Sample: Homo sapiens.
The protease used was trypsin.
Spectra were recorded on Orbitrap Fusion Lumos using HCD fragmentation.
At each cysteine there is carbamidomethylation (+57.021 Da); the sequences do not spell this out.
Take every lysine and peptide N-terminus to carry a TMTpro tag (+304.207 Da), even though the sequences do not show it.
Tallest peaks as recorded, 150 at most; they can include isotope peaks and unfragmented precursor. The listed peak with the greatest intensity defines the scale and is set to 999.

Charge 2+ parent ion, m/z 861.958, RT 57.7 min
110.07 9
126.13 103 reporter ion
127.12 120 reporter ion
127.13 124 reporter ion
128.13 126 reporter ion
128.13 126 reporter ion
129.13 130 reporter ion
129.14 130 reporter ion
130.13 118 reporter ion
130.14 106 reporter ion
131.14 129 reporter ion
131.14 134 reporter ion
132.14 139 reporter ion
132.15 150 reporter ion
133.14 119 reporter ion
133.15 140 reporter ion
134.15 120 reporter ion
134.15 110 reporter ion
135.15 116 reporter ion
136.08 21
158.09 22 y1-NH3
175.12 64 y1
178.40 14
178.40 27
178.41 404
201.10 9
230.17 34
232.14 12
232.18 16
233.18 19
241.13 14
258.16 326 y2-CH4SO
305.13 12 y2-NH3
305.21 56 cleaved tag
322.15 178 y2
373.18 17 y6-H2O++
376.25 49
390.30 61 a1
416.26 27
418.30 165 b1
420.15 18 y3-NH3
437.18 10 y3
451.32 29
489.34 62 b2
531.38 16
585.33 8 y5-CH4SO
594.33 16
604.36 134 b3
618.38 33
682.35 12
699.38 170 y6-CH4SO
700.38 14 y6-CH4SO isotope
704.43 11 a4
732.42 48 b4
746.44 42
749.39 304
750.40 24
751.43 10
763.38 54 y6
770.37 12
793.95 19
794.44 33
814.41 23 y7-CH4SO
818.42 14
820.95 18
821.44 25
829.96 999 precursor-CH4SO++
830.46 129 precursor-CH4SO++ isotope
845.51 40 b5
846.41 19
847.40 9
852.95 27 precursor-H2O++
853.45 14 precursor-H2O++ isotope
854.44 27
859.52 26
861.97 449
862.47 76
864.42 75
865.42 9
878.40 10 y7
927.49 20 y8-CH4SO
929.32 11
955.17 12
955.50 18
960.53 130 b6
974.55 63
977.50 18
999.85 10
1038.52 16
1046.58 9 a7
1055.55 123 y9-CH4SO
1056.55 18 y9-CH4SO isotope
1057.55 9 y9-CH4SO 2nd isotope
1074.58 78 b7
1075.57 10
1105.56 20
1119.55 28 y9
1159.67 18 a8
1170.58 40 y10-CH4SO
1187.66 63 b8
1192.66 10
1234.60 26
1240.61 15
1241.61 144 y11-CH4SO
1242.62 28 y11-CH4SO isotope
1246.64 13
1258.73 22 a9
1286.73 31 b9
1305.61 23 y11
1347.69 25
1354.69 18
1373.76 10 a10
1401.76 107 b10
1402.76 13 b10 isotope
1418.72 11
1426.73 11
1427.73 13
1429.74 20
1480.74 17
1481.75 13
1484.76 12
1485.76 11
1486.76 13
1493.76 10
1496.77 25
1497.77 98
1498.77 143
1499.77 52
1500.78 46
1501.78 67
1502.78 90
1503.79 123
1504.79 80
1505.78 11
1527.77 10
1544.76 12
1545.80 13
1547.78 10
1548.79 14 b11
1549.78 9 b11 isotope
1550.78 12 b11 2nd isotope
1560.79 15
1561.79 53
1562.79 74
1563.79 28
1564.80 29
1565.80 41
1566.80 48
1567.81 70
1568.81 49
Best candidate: IADQLDNIVDM(ox)R
Reliability: 99%
PTMs: oxidation on M11
Elemental formula: C66[13C]7H124N18[15N]2O25S
Monoisotopic mass: 1721.8943 Da
Bond coverage: 11 of 11
Protein's organism: Homo sapiens
Measured neutral mass: 1721.901 Da